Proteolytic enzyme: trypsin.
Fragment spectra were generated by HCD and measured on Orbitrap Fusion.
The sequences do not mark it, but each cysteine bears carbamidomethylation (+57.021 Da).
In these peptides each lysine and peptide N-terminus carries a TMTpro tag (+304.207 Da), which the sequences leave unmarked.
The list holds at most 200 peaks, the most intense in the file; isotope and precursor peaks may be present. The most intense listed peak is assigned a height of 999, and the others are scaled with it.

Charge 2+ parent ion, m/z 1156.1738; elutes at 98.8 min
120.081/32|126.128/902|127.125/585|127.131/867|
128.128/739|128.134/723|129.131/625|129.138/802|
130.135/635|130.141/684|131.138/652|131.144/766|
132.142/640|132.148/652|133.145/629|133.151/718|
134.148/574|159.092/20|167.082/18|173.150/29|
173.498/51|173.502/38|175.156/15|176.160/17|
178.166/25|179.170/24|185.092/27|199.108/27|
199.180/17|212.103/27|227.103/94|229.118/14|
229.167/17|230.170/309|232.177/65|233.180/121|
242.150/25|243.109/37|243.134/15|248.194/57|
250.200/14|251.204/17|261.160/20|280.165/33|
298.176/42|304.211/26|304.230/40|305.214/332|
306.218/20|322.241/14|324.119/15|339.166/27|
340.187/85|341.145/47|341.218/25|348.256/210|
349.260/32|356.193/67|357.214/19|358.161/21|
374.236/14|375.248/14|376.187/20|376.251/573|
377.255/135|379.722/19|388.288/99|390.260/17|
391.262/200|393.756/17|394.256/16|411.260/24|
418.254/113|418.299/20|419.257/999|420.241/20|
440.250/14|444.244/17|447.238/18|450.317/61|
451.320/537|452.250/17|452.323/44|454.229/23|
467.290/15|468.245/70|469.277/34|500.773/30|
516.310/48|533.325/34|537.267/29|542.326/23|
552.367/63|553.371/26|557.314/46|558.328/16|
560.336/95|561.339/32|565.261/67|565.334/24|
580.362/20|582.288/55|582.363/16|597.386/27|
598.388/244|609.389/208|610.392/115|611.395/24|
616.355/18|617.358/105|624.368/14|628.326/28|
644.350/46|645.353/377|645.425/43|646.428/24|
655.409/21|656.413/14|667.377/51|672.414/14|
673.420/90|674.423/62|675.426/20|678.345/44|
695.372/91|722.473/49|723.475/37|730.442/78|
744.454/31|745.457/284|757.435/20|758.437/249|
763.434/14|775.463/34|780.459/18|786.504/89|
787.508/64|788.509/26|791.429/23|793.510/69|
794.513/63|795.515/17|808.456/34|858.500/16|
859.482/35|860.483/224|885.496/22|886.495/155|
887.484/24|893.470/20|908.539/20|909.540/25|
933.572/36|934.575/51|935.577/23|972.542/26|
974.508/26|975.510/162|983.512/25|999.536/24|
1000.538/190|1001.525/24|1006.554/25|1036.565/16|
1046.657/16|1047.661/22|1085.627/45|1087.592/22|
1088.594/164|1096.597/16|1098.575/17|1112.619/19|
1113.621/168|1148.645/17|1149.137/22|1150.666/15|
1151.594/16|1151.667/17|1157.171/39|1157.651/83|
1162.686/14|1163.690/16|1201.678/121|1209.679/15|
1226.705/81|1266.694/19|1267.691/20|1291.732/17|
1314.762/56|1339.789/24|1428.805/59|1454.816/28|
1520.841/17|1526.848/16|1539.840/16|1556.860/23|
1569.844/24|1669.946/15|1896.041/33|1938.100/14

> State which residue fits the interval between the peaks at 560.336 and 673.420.
Subtraction gives 113.084, which matches the residue mass of leucine or isoleucine (L/I) (113.084).

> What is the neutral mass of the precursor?
From (m/z − 1.00728) × 2 we get 2310.333 Da.

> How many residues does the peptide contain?
Its length is 16 residues.

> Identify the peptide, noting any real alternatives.
APSIIFIDELDAIGTK, probability 0.99

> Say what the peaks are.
[(120.081, "F immonium"), (126.128, "reporter ion"), (127.125, "reporter ion"), (127.131, "reporter ion"), (128.128, "reporter ion"), (128.134, "reporter ion"), (129.131, "reporter ion"), (129.138, "reporter ion"), (130.135, "reporter ion"), (130.141, "reporter ion"), (131.138, "reporter ion"), (131.144, "reporter ion"), (132.142, "reporter ion"), (132.148, "reporter ion"), (133.145, "reporter ion"), (133.151, "reporter ion"), (134.148, "reporter ion"), (242.150, "internal AIG"), (280.165, "internal PSI-H2O"), (298.176, "internal PSI"), (305.214, "cleaved tag"), (306.218, "cleaved tag 13C"), (348.256, "a1"), (349.260, "a1 13C"), (358.161, "internal IDE"), (376.187, "internal FID"), (376.251, "b1"), (377.255, "b1 13C"), (411.260, "internal PSII"), (451.320, "y1"), (452.323, "y1 13C"), (542.326, "b3-H2O"), (552.367, "y2"), (553.371, "y2 13C"), (558.328, "internal PSIIF"), (560.336, "b3"), (561.339, "b3 13C"), (609.389, "y3"), (610.392, "y3 13C"), (611.395, "y3 13C2"), (645.425, "a4"), (646.428, "a4 13C"), (655.409, "b4-H2O"), (656.413, "b4-H2O 13C"), (673.420, "b4"), (674.423, "b4 13C"), (675.426, "b4 13C2"), (722.473, "y4"), (723.475, "y4 13C"), (786.504, "b5"), (787.508, "b5 13C"), (788.509, "b5 13C2"), (793.510, "y5"), (794.513, "y5 13C"), (795.515, "y5 13C2"), (908.539, "y6"), (933.572, "b6"), (1046.657, "b7"), (1150.666, "y8"), (1151.667, "y8 13C")]

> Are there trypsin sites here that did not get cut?
No.

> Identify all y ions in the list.
y1, y2, y3, y4, y5, y6 and y8.

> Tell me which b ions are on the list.
b1, b3, b4, b5, b6 and b7.